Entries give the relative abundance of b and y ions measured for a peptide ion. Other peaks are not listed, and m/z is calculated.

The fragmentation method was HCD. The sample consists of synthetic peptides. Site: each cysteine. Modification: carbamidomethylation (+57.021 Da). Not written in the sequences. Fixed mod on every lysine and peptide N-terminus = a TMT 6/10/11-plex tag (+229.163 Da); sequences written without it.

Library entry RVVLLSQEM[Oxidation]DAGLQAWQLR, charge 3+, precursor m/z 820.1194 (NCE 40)
175.119	999	y1
193.639	170	b1(2+)
243.174	80	b2(2+)
288.203	260	y2
292.708	210	b3(2+)
349.250	370	b4(2+)
386.271	300	b1
405.792	300	b5(2+)
416.262	290	y3
449.308	340	b6(2+)
485.340	150	b2
513.337	519	b7(2+)
577.858	490	b8(2+)
584.408	310	b3
602.341	420	y4
651.376	40	b9(2+)
673.378	599	y5
697.492	460	b4
708.890	180	b10(2+)
772.919	40	b12(2+)
801.437	519	y6
810.576	280	b5
897.608	250	b6
971.542	639	y8
1042.579	509	y9
1154.709	110	b8
1157.606	240	y10

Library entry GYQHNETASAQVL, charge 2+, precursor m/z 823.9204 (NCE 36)
132.102	83	y1
231.170	52	y2
287.192	31	b1
450.255	114	b2
479.733	999	b6(2+)
530.256	666	b7(2+)
565.775	479	b8(2+)
578.314	427	b3
609.291	333	b9(2+)
644.810	156	b10(2+)
708.839	146	b11(2+)
715.372	354	b4
829.415	146	b5
958.458	166	b6
1059.506	83	b7
1130.543	73	b8
1217.575	62	b9
1288.612	52	b10

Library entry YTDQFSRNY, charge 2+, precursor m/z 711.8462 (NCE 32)
182.081	30	y1
296.124	50	y2
393.234	210	b1
452.225	20	y3
494.281	90	b2
539.257	60	y4
564.288	310	b7(2+)
609.308	999	b3
621.309	180	b8(2+)
686.326	70	y5
737.367	500	b4
814.384	979	y6
884.435	300	b5
929.411	140	y7
971.467	180	b6
1030.459	340	y8